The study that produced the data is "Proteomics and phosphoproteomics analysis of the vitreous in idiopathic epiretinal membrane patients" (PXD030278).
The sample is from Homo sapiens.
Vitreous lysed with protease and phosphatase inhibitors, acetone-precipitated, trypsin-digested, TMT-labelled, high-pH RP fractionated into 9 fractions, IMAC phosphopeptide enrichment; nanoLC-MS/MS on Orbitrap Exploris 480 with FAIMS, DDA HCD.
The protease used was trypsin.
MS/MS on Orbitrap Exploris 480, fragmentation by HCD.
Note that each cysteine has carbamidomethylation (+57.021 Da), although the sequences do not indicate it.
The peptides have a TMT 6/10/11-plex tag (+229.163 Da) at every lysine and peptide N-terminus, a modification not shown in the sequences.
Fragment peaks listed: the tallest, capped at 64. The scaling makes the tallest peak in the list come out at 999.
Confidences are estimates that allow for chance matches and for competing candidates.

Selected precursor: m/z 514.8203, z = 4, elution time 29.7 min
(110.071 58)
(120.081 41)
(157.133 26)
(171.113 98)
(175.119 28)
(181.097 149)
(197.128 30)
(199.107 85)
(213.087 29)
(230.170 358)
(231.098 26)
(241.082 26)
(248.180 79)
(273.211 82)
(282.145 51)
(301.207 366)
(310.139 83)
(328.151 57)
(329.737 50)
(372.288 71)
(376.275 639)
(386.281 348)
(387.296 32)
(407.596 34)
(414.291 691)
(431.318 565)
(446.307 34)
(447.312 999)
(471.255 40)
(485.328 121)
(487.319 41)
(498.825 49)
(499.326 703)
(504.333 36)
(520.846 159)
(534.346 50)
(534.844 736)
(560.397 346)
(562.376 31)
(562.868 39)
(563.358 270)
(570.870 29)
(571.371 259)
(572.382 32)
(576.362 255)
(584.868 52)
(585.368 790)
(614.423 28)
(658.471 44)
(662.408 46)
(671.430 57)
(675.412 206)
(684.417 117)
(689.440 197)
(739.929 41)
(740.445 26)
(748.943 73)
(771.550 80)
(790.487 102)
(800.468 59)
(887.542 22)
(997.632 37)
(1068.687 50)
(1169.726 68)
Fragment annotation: none made
Possible sequences: no peptide assigned